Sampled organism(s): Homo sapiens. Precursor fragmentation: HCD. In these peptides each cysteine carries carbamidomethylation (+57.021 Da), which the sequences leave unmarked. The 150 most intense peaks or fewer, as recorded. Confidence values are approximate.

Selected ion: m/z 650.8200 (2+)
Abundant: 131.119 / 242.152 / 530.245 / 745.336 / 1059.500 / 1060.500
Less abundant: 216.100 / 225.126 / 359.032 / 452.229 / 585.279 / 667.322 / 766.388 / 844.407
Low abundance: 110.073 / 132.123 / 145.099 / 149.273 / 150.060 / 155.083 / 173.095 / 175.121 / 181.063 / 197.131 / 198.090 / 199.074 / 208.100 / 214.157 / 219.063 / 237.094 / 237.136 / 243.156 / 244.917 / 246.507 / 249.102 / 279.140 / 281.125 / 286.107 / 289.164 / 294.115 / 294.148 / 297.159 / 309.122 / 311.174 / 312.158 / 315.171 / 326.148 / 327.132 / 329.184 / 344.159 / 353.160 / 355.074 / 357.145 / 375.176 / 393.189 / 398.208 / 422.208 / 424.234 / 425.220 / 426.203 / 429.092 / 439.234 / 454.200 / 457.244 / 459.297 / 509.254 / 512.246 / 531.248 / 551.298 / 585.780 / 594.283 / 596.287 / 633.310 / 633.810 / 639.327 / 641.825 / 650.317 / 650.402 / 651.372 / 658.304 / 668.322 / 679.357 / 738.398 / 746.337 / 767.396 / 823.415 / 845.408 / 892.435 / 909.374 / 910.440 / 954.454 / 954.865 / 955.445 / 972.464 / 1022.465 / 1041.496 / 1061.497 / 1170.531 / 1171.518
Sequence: IQSQVSQHVGSM, 0.90
Mods: none | Calculated mass: 1299.6241 Da | Mass error: +1.0 ppm | Intensity explained: 68% | Protein: Sterile alpha motif domain-containing protein 7 (SAMD7, Q7Z3H4) | Protein's organism: Homo sapiens | Precursor neutral mass: 1299.625 Da | Stretches of unproven order: none
Peak annotations:
y(1): 150.060
y(2): 237.094
y(3): 294.115
y(4): 393.189
y(5): 530.245
y(6): 658.304
y(7): 745.336
y(8): 844.407
y(9): 972.464
y(10): 1059.500
y(11) 2+: 594.283
b(2): 242.152
b(3): 329.184
b(4): 457.244
y(4)-H2O: 375.176
y(9)-H2O: 954.454
y(9)-NH3: 955.445
y(10)-H2O: 1041.496
y(11)-NH3: 1170.531
y(11)-H2O 2+: 585.279
b(2)-NH3: 225.126
b(3)-H2O: 311.174
b(3)-NH3: 312.158
b(4)-H2O: 439.234
a(2): 214.157
precursor-H2O 2+: 641.825
internal-QS-H2O: 198.090
internal-QS: 216.100
internal-HV: 237.136
internal-SQV-H2O: 297.159
internal-SQV: 315.171
internal-QSQ-H2O: 326.148
internal-QSQ: 344.159
internal-SQH: 353.160
internal-VSQH: 452.229
imm. H: 110.073
b(2) iso1: 243.156
y(5) iso1: 531.248
y(11)-H2O 2+ iso1: 585.780
y(7) iso1: 746.337
y(8) iso1: 845.408
y(10) iso1: 1060.500
y(10) iso2: 1061.497